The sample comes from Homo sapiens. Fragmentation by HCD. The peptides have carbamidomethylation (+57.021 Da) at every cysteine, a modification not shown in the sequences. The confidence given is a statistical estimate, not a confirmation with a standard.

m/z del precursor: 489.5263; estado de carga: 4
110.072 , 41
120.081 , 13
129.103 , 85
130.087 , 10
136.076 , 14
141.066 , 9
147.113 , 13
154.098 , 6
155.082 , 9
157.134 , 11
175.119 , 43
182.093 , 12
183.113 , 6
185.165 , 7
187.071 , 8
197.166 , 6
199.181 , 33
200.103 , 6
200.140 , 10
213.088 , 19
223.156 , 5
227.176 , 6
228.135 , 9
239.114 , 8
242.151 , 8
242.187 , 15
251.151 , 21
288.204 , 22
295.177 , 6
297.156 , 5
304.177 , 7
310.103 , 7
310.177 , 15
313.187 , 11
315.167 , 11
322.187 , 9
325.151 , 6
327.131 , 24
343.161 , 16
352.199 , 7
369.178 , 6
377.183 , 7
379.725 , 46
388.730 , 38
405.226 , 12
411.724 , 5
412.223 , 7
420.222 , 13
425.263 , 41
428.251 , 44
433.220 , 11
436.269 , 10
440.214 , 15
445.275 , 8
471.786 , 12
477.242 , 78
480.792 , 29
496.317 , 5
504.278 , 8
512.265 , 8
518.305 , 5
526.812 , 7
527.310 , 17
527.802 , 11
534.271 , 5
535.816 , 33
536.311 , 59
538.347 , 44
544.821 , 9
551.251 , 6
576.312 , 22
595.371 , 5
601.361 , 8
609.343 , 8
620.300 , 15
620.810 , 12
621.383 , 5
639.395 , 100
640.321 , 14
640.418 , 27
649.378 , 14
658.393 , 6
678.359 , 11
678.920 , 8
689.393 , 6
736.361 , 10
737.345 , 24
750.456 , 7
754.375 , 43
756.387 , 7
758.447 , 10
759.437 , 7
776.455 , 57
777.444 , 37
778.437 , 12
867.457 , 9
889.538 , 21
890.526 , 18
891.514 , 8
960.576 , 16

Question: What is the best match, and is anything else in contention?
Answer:
1. LKADPDNLQALHTLHLR (very high, 99%)

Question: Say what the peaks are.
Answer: 110.072: H immonium; 175.119: y1; 187.071: int(AD); 200.103: int(QA); 200.140: int(KA); 213.088: int(DP); 223.156: int(LH-CO); 228.135: int(NL); 239.114: int(HT); 242.151: int(LQ); 242.187: b2; 251.151: int(LH); 288.204: y2; 313.187: int(LQA); 315.167: int(KAD); 322.187: int(ALH); 327.131: int(PDN); 343.161: int(DNL); 352.199: int(LHT); 369.178: b7-NH3(2+); 379.725: y6-H2O(2+); 388.730: y6(2+); 412.223: int(KADP); 425.263: y3; 428.251: b4; 436.269: y7-H2O(2+); 440.214: int(PDNL); 445.275: y7(2+); 471.786: y8-H2O(2+); 480.792: y8(2+); 535.816: y9-H2O(2+); 536.311: y9-NH3(2+); 538.347: y4; 544.821: y9(2+); 601.361: y10(2+); 621.383: y5-H2O; 639.395: y5; 649.378: y11-H2O(2+); 736.361: b7-H2O; 737.345: b7-NH3; 754.375: b7; 758.447: y6-H2O; 776.455: y6; 867.457: b8; 889.538: y7; 960.576: y8

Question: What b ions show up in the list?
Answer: b2, b4, b7 and b8.